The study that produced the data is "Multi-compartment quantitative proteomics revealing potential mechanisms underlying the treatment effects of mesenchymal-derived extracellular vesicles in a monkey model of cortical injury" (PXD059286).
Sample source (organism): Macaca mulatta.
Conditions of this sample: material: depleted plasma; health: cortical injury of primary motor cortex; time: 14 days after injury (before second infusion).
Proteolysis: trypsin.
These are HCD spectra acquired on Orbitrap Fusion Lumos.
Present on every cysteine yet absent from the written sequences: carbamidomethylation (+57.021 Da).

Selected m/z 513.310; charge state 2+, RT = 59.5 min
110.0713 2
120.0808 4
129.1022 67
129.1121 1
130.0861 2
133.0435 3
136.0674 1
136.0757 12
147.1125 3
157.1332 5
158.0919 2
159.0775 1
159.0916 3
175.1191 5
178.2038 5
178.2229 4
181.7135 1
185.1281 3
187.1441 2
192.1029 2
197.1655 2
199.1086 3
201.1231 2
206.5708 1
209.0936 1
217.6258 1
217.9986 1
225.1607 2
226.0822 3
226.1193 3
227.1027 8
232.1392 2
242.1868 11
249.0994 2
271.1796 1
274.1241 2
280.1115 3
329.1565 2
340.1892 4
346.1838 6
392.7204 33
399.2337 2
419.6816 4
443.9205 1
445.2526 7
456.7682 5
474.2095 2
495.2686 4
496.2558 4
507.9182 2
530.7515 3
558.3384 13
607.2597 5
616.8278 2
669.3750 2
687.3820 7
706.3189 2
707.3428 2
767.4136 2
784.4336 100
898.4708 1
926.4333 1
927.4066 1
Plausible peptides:
  LKPELVNGR, about even
  LKPEIVNGR, about even
Neutral mass: 1024.605 Da
Fragment ions, assuming the first:
mz,ion
129.11,R immonium
158.09,y1-NH3
175.12,y1
199.11,int(PE-CO)
209.09,int(PE-H2O)
225.16,b2-NH3
227.10,int(PE)
232.14,y2
242.19,b2
329.16,y3-NH3
340.19,int(PEL)
346.18,y3
392.72,y7 2+
445.25,y4
456.77,y8 2+
558.34,y5
669.38,y6-H2O
687.38,y6
767.41,y7-NH3
784.43,y7